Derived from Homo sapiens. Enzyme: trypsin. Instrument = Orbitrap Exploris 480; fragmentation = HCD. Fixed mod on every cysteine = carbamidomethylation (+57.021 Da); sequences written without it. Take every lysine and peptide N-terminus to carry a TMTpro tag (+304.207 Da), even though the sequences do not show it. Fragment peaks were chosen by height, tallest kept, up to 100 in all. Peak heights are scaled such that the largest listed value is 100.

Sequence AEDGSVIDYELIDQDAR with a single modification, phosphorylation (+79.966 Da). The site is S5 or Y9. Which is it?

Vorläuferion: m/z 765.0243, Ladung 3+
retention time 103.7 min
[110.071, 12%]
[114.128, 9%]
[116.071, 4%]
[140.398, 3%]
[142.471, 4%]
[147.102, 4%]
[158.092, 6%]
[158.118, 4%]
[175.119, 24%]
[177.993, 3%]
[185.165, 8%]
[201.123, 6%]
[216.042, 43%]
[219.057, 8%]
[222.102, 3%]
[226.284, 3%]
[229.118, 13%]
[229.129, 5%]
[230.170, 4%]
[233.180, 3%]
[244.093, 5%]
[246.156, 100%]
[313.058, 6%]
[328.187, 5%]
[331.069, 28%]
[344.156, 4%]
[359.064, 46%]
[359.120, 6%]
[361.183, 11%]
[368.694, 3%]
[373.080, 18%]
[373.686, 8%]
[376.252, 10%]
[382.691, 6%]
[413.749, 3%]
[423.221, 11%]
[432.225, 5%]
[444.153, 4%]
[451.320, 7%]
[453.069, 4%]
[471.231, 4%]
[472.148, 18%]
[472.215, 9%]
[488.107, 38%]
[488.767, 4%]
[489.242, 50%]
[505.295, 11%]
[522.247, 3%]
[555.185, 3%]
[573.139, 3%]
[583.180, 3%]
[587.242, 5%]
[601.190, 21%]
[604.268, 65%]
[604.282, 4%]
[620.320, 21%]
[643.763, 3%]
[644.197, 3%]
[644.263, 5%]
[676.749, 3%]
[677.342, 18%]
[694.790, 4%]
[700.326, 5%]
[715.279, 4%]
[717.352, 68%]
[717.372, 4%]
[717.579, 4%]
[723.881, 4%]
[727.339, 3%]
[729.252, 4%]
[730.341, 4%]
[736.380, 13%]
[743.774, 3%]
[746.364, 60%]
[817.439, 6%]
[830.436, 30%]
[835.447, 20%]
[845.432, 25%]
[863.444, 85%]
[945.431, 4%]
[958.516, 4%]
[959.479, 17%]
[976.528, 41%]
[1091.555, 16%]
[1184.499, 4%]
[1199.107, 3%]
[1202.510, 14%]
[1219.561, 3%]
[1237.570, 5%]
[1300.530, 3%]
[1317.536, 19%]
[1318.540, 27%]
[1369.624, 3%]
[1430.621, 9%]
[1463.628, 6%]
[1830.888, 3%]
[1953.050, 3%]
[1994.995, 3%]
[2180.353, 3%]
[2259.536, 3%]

The location is Y9: AEDGSVIDY(+79.97)ELIDQDAR. Judged by b6 at 863.444, b7 at 976.528 and y10 at 1317.536, the fit is to Y9 and not to S5.

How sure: 0.99
Identified fragments: 246.16 = y2 | 863.44 = b6 | 717.35 = y6 | 604.27 = y5 | 746.36 = b5-H2O | 489.24 = y4 | 359.06 = internal DY(+79.97) | 216.04 = imm(Y(ph)) | 976.53 = b7 | 488.11 = internal DY(+79.97)E | 830.44 = y7 | 331.07 = internal DY(+79.97)-CO | 1318.54 = y10 iso1 | 845.43 = b6-H2O | 175.12 = y1 | 620.32 = b3 | 601.19 = internal IDY(+79.97)E | 835.45 = a6 | 1317.54 = y10 | 472.15 = internal IDY(+79.97) | 677.34 = b4 | 373.08 = internal Y(+79.97)E | 959.48 = y8 | 1091.56 = b8 | 1202.51 = y9 | 229.12 = internal ID | 361.18 = y3 | 505.30 = b2 | 376.25 = b1 | 472.22 = y4-NH3 | 1430.62 = y11 | 158.09 = y1-NH3 | 359.12 = internal DQD | 1463.63 = b10 | 201.12 = internal ID-CO | 229.13 = y2-NH3 | 328.19 = internal VID | 700.33 = y6-NH3 | 587.24 = y5-NH3 | 244.09 = internal DQ | 958.52 = b7-H2O | 471.23 = y4-H2O | 1184.50 = y9-H2O | 344.16 = y3-NH3